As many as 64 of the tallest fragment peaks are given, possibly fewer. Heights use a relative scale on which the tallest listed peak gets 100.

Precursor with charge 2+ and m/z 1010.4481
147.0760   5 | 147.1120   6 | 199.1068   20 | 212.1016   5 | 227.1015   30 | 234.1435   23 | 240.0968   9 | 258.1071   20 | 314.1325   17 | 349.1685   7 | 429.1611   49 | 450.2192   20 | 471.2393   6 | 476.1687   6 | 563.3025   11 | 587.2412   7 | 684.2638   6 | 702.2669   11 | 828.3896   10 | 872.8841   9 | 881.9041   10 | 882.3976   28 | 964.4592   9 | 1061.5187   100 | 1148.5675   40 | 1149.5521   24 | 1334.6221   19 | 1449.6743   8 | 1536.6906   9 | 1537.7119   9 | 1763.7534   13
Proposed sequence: EQPESDWSPGTGWLTDSK
Estimated confidence: very strong, 99%
Molecular formula: C88H126N22O33; Theoretical neutral mass: 2018.8858 Da; Precursor mass error: -2.0 ppm; Backbone bonds with an ion: 12 of 17; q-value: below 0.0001; From protein: FAD-binding FR-type domain-containing protein (PANT1444_LOCUS22166, A0A7S0I6K3); Protein positions: 123-140; Measured neutral mass: 2018.882 Da; Order not fixed by the main ion series: E1-Q2, P3-E4, G10-W13
What each peak is: 1061.5187 y10+ | 429.1611 internal-PESD | 1148.5675 y11+ | 227.1015 internal-PE | 234.1435 y2+ | 450.2192 y4+ | 258.1071 b2+ | 199.1068 internal-PE-CO | 1334.6221 y12+ | 314.1325 internal-PES | 702.2669 internal-PESDWS | 563.3025 y5+ | 881.9041 y16++ | 964.4592 y9+ | 872.8841 y16-H2O++ | 240.0968 b2-H2O+ | 1536.6906 y14+ | 1449.6743 y13+ | 349.1685 y3+ | 147.1120 y1+

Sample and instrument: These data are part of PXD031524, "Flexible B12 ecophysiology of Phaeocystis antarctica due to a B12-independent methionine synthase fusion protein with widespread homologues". Species sampled: Phaeocystis antarctica. Digested with trypsin. Mass spectrometer: Q Exactive.